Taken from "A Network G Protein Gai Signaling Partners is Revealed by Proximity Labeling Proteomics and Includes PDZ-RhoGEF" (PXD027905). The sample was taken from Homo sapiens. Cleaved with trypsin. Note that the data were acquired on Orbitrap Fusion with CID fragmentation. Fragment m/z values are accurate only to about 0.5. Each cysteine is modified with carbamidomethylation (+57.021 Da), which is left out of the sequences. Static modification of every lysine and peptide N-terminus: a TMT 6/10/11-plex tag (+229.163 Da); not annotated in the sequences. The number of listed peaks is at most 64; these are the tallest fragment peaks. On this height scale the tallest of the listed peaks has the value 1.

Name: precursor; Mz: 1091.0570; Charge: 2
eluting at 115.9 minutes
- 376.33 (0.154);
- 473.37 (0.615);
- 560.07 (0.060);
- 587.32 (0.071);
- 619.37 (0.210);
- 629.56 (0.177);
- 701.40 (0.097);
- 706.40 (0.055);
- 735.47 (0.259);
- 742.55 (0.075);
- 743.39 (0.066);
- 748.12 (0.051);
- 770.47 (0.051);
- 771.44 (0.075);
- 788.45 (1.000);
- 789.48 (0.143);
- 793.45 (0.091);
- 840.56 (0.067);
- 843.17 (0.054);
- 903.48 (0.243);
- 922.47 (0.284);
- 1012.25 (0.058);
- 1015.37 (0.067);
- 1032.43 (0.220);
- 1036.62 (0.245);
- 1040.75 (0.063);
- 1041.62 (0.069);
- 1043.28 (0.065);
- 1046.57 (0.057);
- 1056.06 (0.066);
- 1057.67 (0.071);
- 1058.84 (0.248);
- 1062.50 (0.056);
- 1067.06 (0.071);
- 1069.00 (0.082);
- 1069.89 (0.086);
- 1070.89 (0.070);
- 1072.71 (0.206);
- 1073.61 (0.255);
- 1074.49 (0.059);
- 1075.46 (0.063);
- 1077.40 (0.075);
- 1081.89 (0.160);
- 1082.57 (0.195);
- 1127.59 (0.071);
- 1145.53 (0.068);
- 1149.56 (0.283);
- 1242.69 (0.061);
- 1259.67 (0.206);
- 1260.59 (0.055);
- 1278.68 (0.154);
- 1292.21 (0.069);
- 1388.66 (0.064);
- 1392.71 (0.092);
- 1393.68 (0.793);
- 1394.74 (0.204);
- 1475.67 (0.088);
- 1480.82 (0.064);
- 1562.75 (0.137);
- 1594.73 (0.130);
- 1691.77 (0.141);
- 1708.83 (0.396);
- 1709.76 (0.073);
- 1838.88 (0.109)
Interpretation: LFESSENIEDSNNPK (99%)
Error: -0.4 ppm
Species: Homo sapiens
Precursor neutral mass: 2180.099 Da
Peak labels: 376.33 = y1, 473.37 = y2, 587.32 = y3, 701.40 = y4, 788.45 = y5, 903.48 = y6, 1032.43 = y7, 1145.53 = y8, 1259.67 = y9, 1388.66 = y10, 1475.67 = y11, 1562.75 = y12, 1691.77 = y13, 1838.88 = y14, 619.37 = b3, 706.40 = b4, 793.45 = b5, 922.47 = b6, 1036.62 = b7, 1149.56 = b8, 1278.68 = b9, 1393.68 = b10, 1480.82 = b11, 1594.73 = b12, 1708.83 = b13, 770.47 = y5-18, 771.44 = y5-17, 1127.59 = y8-18, 1242.69 = y9-17, 1081.89 = precursor-18^2, 789.48 = y5 M+1, 1394.74 = b10 M+1, 1709.76 = b13 M+1